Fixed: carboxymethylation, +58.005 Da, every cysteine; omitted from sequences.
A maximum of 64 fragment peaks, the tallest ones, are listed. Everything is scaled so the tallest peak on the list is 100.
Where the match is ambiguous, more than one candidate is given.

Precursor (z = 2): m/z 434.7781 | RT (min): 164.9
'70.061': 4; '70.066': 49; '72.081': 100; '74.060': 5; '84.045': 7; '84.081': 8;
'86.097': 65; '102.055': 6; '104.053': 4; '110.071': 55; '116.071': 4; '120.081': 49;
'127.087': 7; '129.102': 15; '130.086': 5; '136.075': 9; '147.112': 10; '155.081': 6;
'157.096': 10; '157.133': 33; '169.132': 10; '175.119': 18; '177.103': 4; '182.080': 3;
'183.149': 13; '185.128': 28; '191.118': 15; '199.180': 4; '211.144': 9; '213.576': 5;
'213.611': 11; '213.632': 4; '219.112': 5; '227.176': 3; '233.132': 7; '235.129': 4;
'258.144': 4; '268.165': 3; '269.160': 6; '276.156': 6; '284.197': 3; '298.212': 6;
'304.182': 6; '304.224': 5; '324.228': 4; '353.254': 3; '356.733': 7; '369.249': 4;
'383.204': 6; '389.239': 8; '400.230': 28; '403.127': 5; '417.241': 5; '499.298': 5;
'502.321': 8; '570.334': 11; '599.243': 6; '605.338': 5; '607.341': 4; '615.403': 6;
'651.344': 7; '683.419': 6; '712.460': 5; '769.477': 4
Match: VGPLILEK
P(correct): 99%
Elemental formula: C41H73N9O11; Error: -1.5 ppm; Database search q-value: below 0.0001; Species: Callithrix jacchus
Assigned peaks: 70.066: imm P; 72.081: imm V; 84.045: imm E-H2O; 84.081: imm K-NH3; 86.097: imm L/I; 102.055: imm E; 129.102: a2; 130.086: y1-NH3; 147.112: y1; 157.096: b2; 258.144: y2-H2O; 268.165: GPL internal; 276.156: y2; 324.228: PLI internal; 356.733: y6(2+); 389.239: y3; 502.321: y4; 615.403: y5; 712.460: y6; 769.477: y7

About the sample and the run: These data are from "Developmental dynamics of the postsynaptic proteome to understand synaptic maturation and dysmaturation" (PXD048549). The study's record names Callithrix jacchus and Mus musculus. Sample conditions: health: normal; time: adult; extract: postsynaptic density fraction. Digestion protease: trypsin. For these measurements the instrument was Q Exactive HF-X and fragmentation was done by HCD.